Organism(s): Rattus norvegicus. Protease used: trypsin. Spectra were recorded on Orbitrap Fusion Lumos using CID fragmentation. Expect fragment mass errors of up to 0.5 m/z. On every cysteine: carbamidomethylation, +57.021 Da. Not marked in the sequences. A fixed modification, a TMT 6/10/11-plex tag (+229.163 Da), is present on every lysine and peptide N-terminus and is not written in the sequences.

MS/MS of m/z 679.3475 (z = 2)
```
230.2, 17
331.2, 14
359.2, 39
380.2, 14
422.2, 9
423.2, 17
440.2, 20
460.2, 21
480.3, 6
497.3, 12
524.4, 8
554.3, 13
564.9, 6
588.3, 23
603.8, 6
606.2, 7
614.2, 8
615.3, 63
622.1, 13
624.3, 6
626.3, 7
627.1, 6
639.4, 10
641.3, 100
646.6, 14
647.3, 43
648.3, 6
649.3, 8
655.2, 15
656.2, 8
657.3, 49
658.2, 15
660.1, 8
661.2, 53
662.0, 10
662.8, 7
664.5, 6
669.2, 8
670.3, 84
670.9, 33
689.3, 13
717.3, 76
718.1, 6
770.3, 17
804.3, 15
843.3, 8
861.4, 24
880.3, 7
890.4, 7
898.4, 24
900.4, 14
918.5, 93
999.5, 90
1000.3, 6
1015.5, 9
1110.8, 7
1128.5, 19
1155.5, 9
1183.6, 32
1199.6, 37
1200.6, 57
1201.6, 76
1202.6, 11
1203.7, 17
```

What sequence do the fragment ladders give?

The precursor, m/z 679.3475 with charge state 2+, has neutral mass 1356.680 Da.

With water plus a proton (19.018) as the starting point, the y ladder from the C-terminus reads:
y? 440.2: +421.2 = an unread stretch
y? 497.3: +57.1 = G
y? 554.3: +57.0 = G
y? 641.3: +87.0 = S
y? 770.3: +129.0 = E
y? 898.4: +128.1 = Q
y? 999.5: +101.1 = T
From the last y ion to the intact peptide (MH+): 358.2 = E with the terminal +229.16

In the b series, reading runs from the N-terminus and begins at a proton (1.007):
b1 359.2: +358.2 = E with the terminal +229.16
b2 460.2: +101.0 = T
b3 588.3: +128.1 = Q
b4 717.3: +129.0 = E
b5 804.3: +87.0 = S
b6 861.4: +57.1 = G
b7 918.5: +57.1 = G
b8 1015.5: +97.0 = P
b10 1183.6: +168.1 = a gap consistent with A + P
From the last b ion up to MH+ less water: 156.1 = R

Result: ETQESGGP[168.1 Da]R, incomplete where a mass is shown.

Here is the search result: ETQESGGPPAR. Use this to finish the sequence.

168.1 Da is PA, whose residues add up to 168.090.
The whole peptide comes to 1356.684 Da, against 1356.680 measured.

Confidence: confident
Annotation:
ion	m/z
y4	440.2
y5	497.3
y6	554.3
y7	641.3
y8	770.3
y9	898.4
y10	999.5
b1	359.2
b2	460.2
b3	588.3
b4	717.3
b5	804.3
b6	861.4
b7	918.5
b8	1015.5
b10	1183.6
y4-H2O	422.2
y4-NH3	423.2
y5-NH3	480.3
y7-NH3	624.3
y9-H2O	880.3
b6-H2O	843.3
b7-H2O	900.4
a1	331.2
a4	689.3
a7	890.4
a10	1155.5
prec-H2O++	670.3
b4 iso1	718.1
y10 iso1	1000.3